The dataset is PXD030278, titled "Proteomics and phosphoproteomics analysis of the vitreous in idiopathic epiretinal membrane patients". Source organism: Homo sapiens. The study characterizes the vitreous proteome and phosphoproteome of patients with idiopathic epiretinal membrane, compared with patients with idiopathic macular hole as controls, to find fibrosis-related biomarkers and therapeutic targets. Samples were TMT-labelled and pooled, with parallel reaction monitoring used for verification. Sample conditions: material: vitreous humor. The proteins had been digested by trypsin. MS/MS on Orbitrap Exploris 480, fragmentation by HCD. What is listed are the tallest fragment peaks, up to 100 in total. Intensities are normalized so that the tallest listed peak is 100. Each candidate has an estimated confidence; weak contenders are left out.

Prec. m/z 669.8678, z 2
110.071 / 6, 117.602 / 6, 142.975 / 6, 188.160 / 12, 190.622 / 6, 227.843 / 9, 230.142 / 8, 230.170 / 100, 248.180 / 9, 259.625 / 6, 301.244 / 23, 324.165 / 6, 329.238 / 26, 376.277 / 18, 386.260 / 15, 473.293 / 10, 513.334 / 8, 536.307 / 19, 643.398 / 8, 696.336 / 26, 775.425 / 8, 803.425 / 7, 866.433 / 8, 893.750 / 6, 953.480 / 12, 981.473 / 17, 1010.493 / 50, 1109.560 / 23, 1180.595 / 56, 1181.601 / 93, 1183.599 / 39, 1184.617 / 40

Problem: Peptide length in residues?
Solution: It contains 7 residues.

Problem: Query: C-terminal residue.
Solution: K, lysine.

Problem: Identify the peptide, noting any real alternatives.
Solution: [TMT6plex]-VGSK[Acetyl]C[Carbamidomethyl]C[Carbamidomethyl]K[TMT6plex] (very likely)

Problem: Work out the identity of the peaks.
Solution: 230.170 = intact tag, 301.244 = a1, 329.238 = b1, 376.277 = y1, 386.260 = b2, 473.293 = b3, 536.307 = y2, 643.398 = b4, 696.336 = y3, 803.425 = b5, 866.433 = y4, 953.480 = y5, 1010.493 = y6

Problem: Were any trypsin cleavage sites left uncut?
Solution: There are none.

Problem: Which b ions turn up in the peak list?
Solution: b1, b2, b3, b4 and b5.